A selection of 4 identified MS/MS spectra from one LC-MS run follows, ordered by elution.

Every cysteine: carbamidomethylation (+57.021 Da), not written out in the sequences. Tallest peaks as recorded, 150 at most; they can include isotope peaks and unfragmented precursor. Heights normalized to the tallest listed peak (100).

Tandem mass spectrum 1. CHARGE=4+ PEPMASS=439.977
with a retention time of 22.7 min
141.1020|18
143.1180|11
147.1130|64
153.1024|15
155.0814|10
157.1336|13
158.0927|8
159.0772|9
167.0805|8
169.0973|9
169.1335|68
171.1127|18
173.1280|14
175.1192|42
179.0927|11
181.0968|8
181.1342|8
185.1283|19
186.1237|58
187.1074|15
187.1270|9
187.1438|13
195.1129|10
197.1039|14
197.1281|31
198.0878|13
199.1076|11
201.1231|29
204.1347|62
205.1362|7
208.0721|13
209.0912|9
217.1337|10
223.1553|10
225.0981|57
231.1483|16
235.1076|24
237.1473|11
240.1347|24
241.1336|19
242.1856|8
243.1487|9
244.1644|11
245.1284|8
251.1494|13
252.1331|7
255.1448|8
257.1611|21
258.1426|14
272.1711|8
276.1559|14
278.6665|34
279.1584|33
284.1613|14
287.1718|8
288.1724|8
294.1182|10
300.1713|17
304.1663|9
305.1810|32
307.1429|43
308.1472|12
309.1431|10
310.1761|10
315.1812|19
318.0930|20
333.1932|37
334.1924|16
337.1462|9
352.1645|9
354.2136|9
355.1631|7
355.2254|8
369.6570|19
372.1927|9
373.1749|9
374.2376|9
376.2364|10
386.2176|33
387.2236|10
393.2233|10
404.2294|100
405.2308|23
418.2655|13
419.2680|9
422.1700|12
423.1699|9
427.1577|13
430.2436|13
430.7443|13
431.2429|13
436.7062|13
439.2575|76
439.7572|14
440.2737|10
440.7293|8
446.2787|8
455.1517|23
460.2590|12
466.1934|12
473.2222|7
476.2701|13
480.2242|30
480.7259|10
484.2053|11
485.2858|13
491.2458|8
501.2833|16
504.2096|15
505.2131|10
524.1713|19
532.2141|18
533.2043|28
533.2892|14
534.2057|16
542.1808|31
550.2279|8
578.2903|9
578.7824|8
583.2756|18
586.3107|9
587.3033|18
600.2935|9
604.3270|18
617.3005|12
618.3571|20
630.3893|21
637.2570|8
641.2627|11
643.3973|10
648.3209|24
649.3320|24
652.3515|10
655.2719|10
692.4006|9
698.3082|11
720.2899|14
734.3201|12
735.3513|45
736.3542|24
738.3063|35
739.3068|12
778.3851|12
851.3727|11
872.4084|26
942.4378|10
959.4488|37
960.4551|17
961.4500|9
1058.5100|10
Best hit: AGKFPTPVSHSDDLTGK
ID confidence: 0.99
Also possible: n/a
Modifications: none
Molecular formula: C77H121N21O26
Explained intensity: 36%
Species: Madurella mycetomatis
Marked peaks: 404.2294 -> b4; 147.1130 -> y1; 204.1347 -> y2; 186.1237 -> y2-H2O; 735.3513 -> y7; 959.4488 -> y9; 333.1932 -> int GKF; 386.2176 -> b4-H2O; 305.1810 -> y3; 480.2242 -> y9^2+; 201.1231 -> y4-NH3^2+; 872.4084 -> y8; 648.3209 -> y6; 240.1347 -> b3-NH3; 736.3542 -> y7 isotope; 405.2308 -> b4 isotope; 455.1517 -> int HSDD; 257.1611 -> b3; 318.0930 -> int SDD; 960.4551 -> y9 isotope; 501.2833 -> b5; 187.1074 -> y2-NH3; 258.1426 -> y5-H2O^2+; 284.1613 -> int PVS; 533.2892 -> y5; 436.7062 -> y8^2+; 418.2655 -> y4; 251.1494 -> b5^2+; 427.1577 -> int SHSD; 430.2436 -> int GKFP; 376.2364 -> a4; 1058.5100 -> y10; 387.2236 -> b4-H2O isotope; 480.7259 -> y9^2+ isotope; 578.2903 -> y11^2+; 187.1270 -> y2-H2O isotope; 961.4500 -> y9 2nd isotope; 287.1718 -> y3-H2O; 205.1362 -> y2 isotope

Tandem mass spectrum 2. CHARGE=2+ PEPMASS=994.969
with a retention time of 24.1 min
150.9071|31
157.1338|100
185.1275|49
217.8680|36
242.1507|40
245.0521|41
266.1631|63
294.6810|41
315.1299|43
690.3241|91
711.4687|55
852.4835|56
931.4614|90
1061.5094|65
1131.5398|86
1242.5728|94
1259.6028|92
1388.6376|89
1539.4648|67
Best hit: AIGSGSEGAQAELQNEYHK
ID confidence: 0.90
Also possible: n/a
Modifications: none
Molecular formula: C83H129N25O32
Explained intensity: 57%
Species: Madurella mycetomatis
Marked peaks: 157.1338 -> a2; 1242.5728 -> y10-NH3; 1259.6028 -> y10; 690.3241 -> y5; 931.4614 -> y7; 1131.5398 -> y9; 266.1631 -> y2-H2O; 185.1275 -> b2; 242.1507 -> b3

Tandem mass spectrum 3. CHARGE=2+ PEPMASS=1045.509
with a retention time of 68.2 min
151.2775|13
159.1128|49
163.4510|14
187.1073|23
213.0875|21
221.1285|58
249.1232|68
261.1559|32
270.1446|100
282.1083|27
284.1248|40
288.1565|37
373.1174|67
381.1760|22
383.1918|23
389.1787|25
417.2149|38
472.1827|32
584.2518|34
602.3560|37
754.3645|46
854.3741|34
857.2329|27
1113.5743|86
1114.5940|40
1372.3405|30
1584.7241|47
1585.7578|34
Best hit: SVTFAPDCVGPEVEEIVNK
ID confidence: 0.90
Also possible: n/a
Modifications: only the fixed ones
Molecular formula: C91H144N22O32S
Explained intensity: 51%
Species: Madurella mycetomatis
Marked peaks: 270.1446 -> b3-H2O; 1113.5743 -> y10; 373.1174 -> int PDC; 159.1128 -> a2; 284.1248 -> int APD; 417.2149 -> b4-H2O; 288.1565 -> b3; 602.3560 -> y5; 261.1559 -> y2; 472.1827 -> int PDCV; 187.1073 -> b2; 383.1918 -> int VGPE

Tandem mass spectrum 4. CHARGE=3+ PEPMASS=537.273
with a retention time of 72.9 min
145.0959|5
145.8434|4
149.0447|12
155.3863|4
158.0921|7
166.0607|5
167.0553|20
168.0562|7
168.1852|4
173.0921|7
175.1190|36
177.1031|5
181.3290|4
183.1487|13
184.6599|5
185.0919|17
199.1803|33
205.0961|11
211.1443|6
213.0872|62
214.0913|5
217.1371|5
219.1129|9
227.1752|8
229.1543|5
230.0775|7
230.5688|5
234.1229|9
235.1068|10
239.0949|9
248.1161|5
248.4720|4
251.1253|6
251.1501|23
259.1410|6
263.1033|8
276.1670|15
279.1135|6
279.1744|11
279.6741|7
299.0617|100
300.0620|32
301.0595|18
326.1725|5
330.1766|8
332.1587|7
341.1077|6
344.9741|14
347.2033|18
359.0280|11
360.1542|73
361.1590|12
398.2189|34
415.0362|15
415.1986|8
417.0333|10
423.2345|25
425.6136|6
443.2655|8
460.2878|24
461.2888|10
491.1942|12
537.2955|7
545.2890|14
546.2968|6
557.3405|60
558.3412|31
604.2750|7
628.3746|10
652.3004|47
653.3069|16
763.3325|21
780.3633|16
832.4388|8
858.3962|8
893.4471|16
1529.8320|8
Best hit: IIPDFMLQGGDFTR
ID confidence: 0.99
Also possible: n/a
Modifications: none
Molecular formula: C73H112N18O21S
Explained intensity: 31%
Species: Madurella mycetomatis
Marked peaks: 360.1542 -> int PDF; 652.3004 -> y6; 175.1190 -> y1; 199.1803 -> a2; 423.2345 -> y3; 763.3325 -> y7-NH3; 653.3069 -> y6 isotope; 780.3633 -> y7; 893.4471 -> y8; 276.1670 -> y2; 361.1590 -> int PDF isotope; 491.1942 -> int PDFM; 227.1752 -> b2; 158.0921 -> y1-NH3; 230.0775 -> int GGD; 259.1410 -> y2-NH3; 326.1725 -> int IPD

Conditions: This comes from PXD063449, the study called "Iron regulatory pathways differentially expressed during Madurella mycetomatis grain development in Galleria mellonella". The analysed material came from Madurella mycetomatis. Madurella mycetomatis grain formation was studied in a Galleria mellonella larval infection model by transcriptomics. Experimental condition: strain: MM55; material: mycelia; treatment: iron limitation; time: 7 days; medium: iron-deplete yeast nitrogen base with glucose and glutamine, pH 6.5; extract: SDS lysate, FASP tryptic digest. Proteolytic enzyme: trypsin. Fragment spectra were generated by HCD and measured on Q Exactive.